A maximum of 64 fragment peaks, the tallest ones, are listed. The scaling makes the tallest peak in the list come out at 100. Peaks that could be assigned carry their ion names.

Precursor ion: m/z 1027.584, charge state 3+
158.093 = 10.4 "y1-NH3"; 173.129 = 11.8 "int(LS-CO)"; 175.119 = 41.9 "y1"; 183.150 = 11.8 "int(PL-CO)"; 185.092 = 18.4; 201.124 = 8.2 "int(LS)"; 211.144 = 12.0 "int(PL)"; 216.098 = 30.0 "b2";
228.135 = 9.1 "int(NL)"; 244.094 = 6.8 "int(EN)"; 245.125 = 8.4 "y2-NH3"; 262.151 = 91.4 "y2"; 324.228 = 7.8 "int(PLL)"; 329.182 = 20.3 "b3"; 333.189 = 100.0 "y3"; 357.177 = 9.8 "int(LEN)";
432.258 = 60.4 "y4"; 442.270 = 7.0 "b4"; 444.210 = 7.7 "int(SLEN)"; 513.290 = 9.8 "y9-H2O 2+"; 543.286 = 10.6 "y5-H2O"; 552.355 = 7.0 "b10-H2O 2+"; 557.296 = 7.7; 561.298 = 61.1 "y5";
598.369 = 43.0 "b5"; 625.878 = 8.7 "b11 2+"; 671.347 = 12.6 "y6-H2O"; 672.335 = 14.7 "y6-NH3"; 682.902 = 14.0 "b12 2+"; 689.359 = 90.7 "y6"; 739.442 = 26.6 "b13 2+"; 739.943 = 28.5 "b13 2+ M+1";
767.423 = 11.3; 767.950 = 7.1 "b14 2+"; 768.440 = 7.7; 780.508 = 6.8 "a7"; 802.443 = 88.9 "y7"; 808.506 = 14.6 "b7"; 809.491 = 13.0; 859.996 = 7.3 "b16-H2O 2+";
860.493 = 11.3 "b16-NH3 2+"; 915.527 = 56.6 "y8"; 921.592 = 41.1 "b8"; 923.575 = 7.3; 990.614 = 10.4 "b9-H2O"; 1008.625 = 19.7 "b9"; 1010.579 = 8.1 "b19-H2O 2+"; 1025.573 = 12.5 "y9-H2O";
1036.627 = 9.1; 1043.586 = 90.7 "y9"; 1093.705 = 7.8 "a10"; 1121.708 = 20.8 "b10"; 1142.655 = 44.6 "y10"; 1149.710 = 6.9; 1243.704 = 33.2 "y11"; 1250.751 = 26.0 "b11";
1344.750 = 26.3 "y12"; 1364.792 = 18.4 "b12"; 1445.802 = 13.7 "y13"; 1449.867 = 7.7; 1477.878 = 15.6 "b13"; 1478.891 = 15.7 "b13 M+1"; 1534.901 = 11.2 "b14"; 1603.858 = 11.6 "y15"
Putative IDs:
  SQILRPLLSLENLGTTTTVQLLQEVASR - high, 99%
Modified residues: none
Molecular formula: C134H234N38O44
Share of listed intensity explained: 94%
Protein: Alsin (ALS2, Q96Q42)
Position in protein: 714-741
Taxon: Homo sapiens
Order taken from the database: S1-Q2, P6-L7

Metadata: The sample material stems from Homo sapiens. The digesting enzyme was trypsin. Frag. method: HCD.